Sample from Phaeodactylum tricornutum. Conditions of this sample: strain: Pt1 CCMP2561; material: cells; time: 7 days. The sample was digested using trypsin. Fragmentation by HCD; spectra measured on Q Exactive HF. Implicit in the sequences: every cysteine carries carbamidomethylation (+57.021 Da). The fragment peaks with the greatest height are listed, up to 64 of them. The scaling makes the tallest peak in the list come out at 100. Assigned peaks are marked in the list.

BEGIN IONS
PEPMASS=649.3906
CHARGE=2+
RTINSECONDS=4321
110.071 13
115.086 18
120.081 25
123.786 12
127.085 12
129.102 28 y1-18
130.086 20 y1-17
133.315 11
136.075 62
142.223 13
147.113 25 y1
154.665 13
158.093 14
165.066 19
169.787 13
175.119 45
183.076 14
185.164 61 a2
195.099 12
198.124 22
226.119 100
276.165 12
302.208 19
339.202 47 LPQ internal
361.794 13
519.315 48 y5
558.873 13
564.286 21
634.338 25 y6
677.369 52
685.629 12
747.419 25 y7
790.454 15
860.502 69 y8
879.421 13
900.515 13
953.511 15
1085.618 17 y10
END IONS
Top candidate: VLPQLIDASTLK
Chance of being right: 99%
Modifications: none
Formula: C59H104N14O18
Monoisotopic mass: 1296.7653 Da
Mass error: +1.0 ppm
Share of listed intensity explained: 37%
Backbone bonds with an ion: 6 of 11
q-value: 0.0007
Source protein: Isopropylmalate dehydrogenase-like domain-containing protein (PTTT1_LOCUS8286, A0A8J9S3R3)
Protein positions: 154-165
Protein's organism: Phaeodactylum tricornutum